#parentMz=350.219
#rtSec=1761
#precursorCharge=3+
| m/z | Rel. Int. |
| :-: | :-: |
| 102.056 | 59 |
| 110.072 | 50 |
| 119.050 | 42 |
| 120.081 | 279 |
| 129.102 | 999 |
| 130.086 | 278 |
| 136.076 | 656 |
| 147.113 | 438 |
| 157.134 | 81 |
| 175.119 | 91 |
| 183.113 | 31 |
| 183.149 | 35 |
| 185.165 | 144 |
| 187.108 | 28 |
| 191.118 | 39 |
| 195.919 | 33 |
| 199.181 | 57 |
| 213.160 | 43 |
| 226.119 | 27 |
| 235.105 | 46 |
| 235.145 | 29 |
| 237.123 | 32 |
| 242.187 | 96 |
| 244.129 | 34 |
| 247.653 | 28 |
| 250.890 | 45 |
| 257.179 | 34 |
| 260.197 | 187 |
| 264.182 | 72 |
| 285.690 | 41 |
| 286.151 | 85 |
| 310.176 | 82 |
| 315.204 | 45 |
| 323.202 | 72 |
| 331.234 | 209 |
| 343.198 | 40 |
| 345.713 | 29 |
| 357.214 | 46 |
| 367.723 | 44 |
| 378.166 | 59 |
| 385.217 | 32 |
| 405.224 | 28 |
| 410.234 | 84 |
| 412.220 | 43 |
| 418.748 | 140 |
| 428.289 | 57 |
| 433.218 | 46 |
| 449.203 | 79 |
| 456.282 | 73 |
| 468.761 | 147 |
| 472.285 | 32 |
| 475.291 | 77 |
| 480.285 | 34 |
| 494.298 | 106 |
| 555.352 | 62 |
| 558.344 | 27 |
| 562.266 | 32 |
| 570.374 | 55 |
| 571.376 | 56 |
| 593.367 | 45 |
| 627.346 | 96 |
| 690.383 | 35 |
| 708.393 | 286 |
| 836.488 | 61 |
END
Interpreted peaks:
129.10,y1-H2O
136.08,immonium Y
147.11,y1
708.39,y6
130.09,y1-NH3
331.23,y3
260.20,y2
185.17,a2
418.75,y7^2
494.30,y4
242.19,y2-H2O
410.23,y7-NH3^2
449.20,int DVYA
475.29,y8^2
456.28,b4
555.35,b5
836.49,y7
378.17,int DVY
428.29,a4
357.21,int LKD
593.37,y5
213.16,b2
343.20,int KDV
690.38,y6-H2O
244.13,int KD
247.65,y4^2
Possible peptides:
  VLKDVYALK | 0.99
Mods: none
Theoretical neutral mass: 1047.6328 Da
Protein match: Ribosome production factor 2 homolog (RPF2, Q9H7B2)
Stretches of unproven order: none

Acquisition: Material from Homo sapiens was analysed. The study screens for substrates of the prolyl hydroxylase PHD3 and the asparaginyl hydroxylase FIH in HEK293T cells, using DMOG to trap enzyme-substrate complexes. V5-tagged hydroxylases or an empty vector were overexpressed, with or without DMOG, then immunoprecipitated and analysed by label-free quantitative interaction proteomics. Sample conditions: strain: HEK293T; medium: DMEM with 10% fetal calf serum and 2 mM glutamine; method: Q Exactive, HCD, label-free. Protein cleavage by trypsin. The experiment used HCD for fragmentation.